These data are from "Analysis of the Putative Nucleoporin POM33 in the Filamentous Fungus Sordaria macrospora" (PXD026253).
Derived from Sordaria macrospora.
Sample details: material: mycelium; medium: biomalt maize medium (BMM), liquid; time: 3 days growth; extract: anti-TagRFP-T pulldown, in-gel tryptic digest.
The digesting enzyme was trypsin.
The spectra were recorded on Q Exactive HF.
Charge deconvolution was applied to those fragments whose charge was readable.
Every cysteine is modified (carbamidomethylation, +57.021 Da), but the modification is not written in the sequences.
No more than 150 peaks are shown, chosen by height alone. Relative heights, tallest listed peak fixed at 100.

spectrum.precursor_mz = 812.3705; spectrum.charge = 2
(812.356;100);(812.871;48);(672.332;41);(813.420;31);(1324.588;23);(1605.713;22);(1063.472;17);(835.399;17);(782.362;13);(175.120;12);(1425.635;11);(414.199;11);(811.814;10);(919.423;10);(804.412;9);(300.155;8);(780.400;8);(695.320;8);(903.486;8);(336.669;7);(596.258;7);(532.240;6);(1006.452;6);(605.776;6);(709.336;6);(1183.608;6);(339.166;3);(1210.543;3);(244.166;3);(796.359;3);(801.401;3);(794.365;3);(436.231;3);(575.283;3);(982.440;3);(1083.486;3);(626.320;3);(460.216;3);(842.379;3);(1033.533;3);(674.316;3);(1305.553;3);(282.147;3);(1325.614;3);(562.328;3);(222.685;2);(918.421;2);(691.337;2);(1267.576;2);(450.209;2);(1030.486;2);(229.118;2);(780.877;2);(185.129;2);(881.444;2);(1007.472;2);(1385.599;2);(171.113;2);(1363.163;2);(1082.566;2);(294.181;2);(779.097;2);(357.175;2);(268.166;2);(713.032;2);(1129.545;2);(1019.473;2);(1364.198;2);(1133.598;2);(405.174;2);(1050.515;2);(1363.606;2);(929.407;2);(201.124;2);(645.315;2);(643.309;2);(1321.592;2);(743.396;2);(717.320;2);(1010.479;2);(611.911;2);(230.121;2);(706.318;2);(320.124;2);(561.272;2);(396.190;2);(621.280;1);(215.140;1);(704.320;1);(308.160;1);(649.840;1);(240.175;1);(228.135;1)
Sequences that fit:
1) (fo)-GLTGGFGSHSVCGGFR, 75%
2) GLT(fo)GGFGSHSVCGGFR, 10%
The doubt is over which residue is modified.
Observed mass: 1622.726 Da
Ions assigned for the leading candidate:
171.113  a2
175.120  y1
215.140  int. LT
282.147  b3-H2O
300.155  b3
339.166  b4-H2O
357.175  b4
396.190  b5-H2O
414.199  b5
436.231  y4
460.216  y8²⁺
532.240  y10²⁺
561.272  b6
596.258  y5
605.776  y11²⁺
704.320  y14-H2O²⁺
782.362  y7
842.379  b9
919.423  y8
929.407  b10
1006.452  y9
1010.479  b11-H2O
1063.472  y10
1210.543  y11
1324.588  y13
1425.635  y14